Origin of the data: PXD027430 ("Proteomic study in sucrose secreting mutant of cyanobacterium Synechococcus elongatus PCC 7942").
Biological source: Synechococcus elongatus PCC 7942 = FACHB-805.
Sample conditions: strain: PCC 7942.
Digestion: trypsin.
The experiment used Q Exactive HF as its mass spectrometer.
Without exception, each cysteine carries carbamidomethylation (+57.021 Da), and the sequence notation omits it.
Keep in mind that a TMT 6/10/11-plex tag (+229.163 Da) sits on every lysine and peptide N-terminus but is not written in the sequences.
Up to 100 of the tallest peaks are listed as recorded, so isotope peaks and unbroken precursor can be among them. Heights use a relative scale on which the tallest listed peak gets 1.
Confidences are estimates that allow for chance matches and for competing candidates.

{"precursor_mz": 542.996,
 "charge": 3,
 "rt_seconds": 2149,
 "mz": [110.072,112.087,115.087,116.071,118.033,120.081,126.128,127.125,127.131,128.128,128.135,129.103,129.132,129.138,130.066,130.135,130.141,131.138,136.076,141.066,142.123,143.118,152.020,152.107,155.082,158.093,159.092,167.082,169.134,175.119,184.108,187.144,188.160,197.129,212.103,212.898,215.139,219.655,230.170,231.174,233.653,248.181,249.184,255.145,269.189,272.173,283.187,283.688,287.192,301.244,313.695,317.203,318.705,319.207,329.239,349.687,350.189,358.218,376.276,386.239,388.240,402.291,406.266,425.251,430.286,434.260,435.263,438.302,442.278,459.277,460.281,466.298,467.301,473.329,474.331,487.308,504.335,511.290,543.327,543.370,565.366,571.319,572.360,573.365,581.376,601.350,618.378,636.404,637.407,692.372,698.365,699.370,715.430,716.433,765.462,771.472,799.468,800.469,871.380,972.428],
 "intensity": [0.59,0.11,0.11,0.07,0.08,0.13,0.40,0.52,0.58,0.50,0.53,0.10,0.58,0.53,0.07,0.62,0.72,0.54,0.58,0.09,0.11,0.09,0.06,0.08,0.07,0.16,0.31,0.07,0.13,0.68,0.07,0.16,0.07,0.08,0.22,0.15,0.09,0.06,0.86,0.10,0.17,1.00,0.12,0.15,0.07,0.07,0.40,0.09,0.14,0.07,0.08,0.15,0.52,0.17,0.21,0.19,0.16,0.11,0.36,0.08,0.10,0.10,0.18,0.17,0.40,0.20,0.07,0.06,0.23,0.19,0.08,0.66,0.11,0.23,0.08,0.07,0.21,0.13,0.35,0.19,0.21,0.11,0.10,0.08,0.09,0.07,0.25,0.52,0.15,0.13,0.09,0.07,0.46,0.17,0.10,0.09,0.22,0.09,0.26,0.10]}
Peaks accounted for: imm(H) at 110.072, tag reporter at 126.128, tag reporter at 127.125, tag reporter at 127.131, tag reporter at 128.128, tag reporter at 128.135, tag reporter at 129.132, tag reporter at 129.138, tag reporter at 130.135, tag reporter at 130.141, tag reporter at 131.138, imm(Y) at 136.076, tag ion at 230.170, tag ion M+1 at 231.174, b2++ at 233.653, b3++ at 283.187, b3++ M+1 at 283.688, a1 at 301.244, b4++ at 318.705, b4++ M+1 at 319.207, b1 at 329.239, y4++ at 358.218, y1 at 376.276, a2 at 438.302, b2 at 466.298, b2 M+1 at 467.301, y2-NH3 at 487.308, y2 at 504.335, b3 at 565.366, y3-NH3 at 601.350, y3 at 618.378, b4 at 636.404, b4 M+1 at 637.407, y4 at 715.430, y4 M+1 at 716.433, a5 at 771.472, b5 at 799.468, b5 M+1 at 800.469
First choice: VHVAYIPNQK
ID confidence: 99%
Mods: only the fixed ones
Intensity explained: 58%
Protein match: GTP cyclohydrolase 1 (folE, Q54769)
Residues the ladder does not order: none